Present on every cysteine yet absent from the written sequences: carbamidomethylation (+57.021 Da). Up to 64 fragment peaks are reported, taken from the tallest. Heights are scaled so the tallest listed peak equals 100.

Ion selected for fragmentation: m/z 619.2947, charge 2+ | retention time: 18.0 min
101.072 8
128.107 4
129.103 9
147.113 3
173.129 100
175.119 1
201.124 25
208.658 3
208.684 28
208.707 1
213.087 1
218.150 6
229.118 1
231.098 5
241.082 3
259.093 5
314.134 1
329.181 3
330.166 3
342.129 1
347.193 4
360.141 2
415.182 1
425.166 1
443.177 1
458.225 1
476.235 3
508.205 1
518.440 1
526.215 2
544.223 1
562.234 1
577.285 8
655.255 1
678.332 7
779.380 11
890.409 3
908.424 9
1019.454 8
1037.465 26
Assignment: TVEETTTEEAK, 99%
Modifications: none
Theoretical neutral mass: 1236.5721 Da
Mass error: +2.2 ppm
Explained intensity: 81%
Backbone bonds with an ion: 9 of 10
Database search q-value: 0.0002
Neutral mass: 1236.575 Da
Residues whose order the peaks leave open: T1-V2
Marked peaks: y1-H2O (129.10) | y1 (147.11) | a2 (173.13) | b2 (201.12) | internal ET-H2O (213.09) | y2 (218.15) | internal VE (229.12) | internal ET (231.10) | internal EE-H2O (241.08) | internal EE (259.09) | y3-H2O (329.18) | b3 (330.17) | internal EET-H2O (342.13) | y3 (347.19) | internal EET (360.14) | y4-H2O (458.23) | y4 (476.24) | y5 (577.29) | y6 (678.33) | y7 (779.38) | y8-H2O (890.41) | y8 (908.42) | y9-H2O (1019.45) | y9 (1037.47)

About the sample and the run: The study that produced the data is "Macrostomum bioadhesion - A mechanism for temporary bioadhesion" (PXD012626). Taxon: Macrostomum lignano. Recorded for this sample: strain: DV1; material: tail tissue; extract: deglycosylated. Digestion of the proteins employed trypsin. Tandem mass spectra were obtained on Q Exactive by means of HCD fragmentation.